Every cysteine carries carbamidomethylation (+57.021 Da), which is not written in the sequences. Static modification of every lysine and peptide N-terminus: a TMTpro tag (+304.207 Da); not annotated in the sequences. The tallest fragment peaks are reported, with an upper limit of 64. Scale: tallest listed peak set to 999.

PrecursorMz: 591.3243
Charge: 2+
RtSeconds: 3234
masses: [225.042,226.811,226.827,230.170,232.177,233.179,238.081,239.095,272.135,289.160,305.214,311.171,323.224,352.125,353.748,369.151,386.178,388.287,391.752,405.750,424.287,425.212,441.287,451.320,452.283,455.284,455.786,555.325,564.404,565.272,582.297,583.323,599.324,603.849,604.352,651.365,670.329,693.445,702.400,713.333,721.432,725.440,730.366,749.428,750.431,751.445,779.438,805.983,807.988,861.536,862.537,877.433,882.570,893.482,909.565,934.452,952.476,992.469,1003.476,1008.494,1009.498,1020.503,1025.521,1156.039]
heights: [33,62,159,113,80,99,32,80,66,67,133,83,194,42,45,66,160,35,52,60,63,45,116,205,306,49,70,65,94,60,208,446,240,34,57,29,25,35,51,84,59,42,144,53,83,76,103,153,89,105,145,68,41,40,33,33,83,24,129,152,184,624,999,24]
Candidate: FMPVNNR
Est. probability: 0.90
Modified residues: only the fixed ones
Molecular formula: C46[13C]7H85N13[15N]2O13S
Monoisotopic mass: 1180.6348 Da
Precursor mass error: -0.6 ppm
Source protein: PilZ domain-containing protein (Bd0064, Q6MRL3)
Precursor neutral mass: 1180.634 Da
Residues whose order the peaks leave open: P3-V4, N6-R7
Assignments:
y2-17 272.135
y2 289.160
cleaved tag 305.214
internal PVN 311.171
y3-17 386.178
a1 424.287
internal PVNN 425.212
b1 452.283
a2 555.325
y5-17 582.297
b2 583.323
y5 599.324
y6-17 713.333
y6 730.366
a4 751.445
b4 779.438
b5 893.482

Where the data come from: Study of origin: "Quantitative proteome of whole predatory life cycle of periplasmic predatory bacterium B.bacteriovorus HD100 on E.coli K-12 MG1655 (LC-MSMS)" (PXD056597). Taxonomy: Bdellovibrio bacteriovorus HD100. The sample: strain: HD100 and K-12 MG1655; material: cell pellet; genotype: wild type; medium: Ca/HEPES buffer. Proteins were cut into peptides with trypsin. Analysis was carried out on Orbitrap Fusion Lumos.